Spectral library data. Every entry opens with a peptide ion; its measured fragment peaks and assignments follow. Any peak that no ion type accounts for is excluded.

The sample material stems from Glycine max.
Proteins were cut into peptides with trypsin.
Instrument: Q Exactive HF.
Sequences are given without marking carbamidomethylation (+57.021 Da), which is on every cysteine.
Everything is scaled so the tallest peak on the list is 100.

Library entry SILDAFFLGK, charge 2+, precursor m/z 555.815
84.081 8 Imm-K-17
86.097 100 Imm-L/I
120.081 30 Imm-F
129.102 8 y1-18
130.086 3 y1-17
147.113 5 y1
173.129 86 a2
186.123 1 y2-18
199.180 5 internal IL-28
201.123 24 b2
204.134 11 y2
219.113 2 internal AF
227.176 1 internal IL
229.118 3 internal LD
233.165 1 internal FL-28
261.159 1 internal FL
267.149 1 internal FF-28
295.144 4 internal FF
300.155 5 internal LDA
317.218 8 y3
334.139 8 internal DAF
447.221 3 internal LDAF
464.288 6 y4
481.206 4 internal DAFF
611.351 3 y5
682.388 4 y6
797.420 7 y7
910.501 7 y8
Estimated confidence: near certain, 99%

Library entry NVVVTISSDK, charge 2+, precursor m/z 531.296
84.082 5 Imm-K-17
86.097 41 Imm-L/I
87.056 7 a1
88.040 14 Imm-D
129.102 6 y1-18
130.086 2 y1-17
147.112 6 y1
171.149 10 internal VV-28
185.055 3 internal SD-18
186.124 100 a2
187.144 4 internal TI-28
199.144 6 internal VV
201.123 5 internal VT
203.066 2 internal SD
214.118 40 b2
215.139 5 internal TI
262.140 5 y2
282.180 4 internal VVT-18
300.192 6 internal VVT
313.187 12 b3
331.160 2 y3-18
349.171 9 y3
418.191 2 y4-18
436.204 16 y4
549.289 8 y5
650.335 18 y6
749.403 20 y7
830.457 6 y8-18
831.450 3 y8-17
848.471 27 y8
Estimated confidence: near certain, 99%

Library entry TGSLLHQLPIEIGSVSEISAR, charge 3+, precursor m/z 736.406
171.112 13 internal IG
173.128 65 internal SL-28
175.118 33 y1
183.149 31 internal LP-28
199.180 29 internal LL-28
201.123 32 internal SL
211.144 23 internal LP
215.138 23 internal IE-28
227.175 12 internal LL
243.133 22 internal IE
244.129 8 internal GSV
246.156 7 y2
333.188 15 y3
340.185 33 internal PIE
341.183 6 b4-18
446.271 25 y4
474.267 15 b9^2
575.316 21 y5
609.337 14 b6
662.346 86 y6
719.388 12 b7-18
761.410 26 y7
832.463 11 b8-18
848.449 38 y8
850.478 78 b8
887.448 23 y9-18
905.468 100 y9
1018.551 20 y10
1147.586 15 y11
1189.653 29 b11
Estimated confidence: near certain, 99%